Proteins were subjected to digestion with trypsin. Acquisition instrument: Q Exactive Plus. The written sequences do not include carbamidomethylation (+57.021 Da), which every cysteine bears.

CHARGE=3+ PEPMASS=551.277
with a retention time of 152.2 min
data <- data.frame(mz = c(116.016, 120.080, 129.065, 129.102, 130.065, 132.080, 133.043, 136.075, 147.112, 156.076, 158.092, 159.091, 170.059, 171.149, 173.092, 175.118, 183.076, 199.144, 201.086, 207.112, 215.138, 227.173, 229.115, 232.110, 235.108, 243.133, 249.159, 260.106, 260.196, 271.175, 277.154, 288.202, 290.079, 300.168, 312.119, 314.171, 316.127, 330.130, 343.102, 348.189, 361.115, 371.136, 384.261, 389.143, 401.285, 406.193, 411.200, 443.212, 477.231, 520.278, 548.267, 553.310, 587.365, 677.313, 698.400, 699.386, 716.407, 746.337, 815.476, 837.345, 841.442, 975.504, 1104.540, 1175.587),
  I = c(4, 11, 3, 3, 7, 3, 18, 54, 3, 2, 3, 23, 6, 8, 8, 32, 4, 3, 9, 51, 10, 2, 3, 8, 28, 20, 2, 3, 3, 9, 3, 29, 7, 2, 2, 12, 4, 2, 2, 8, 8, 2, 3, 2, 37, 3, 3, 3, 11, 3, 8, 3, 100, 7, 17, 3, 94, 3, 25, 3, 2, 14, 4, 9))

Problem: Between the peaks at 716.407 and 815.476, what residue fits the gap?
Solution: It works out to 99.069, which fits valine (V) (residue mass 99.068).

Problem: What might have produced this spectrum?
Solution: AYLEAECVEWLLR
Conf.: 0.99

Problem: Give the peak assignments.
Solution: {"y4": 587.365, "y5": 716.407, "imm(Y)": 136.075, "a2": 207.112, "y3": 401.285, "y1": 175.118, "y2": 288.202, "b2": 235.108, "y6": 815.476, "imm(W)": 159.091, "internal LE": 243.133, "imm(C(cam))": 133.043, "y5-H2O": 698.400, "y7": 975.504, "internal LEA": 314.171, "b4": 477.231, "internal LE-CO": 215.138, "y9": 1175.587, "internal EA": 201.086, "y2-NH3": 271.175, "internal AEC": 361.115, "b3": 348.189, "internal EA-CO": 173.092, "internal CV-CO": 232.110, "b5": 548.267, "internal EC": 290.079, "b6": 677.313, "internal EA-H2O": 183.076, "internal EW": 316.127, "y8": 1104.540, "y3-NH3": 384.261, "internal CV": 260.106, "y5-NH3": 699.386, "internal YLE": 406.193, "internal LEAE": 443.212, "b7": 837.345, "y1-NH3": 158.092, "a5": 520.278, "internal YL": 277.154, "internal YL-CO": 249.159, "internal EAE-H2O": 312.119, "internal EAE": 330.130, "internal LL": 227.173, "internal WL": 300.168}

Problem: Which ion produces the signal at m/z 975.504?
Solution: The signal at m/z 975.504 corresponds to y7, namely the last 7 residues (CVEWLLR), charge 1+.

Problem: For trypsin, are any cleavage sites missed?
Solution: None present.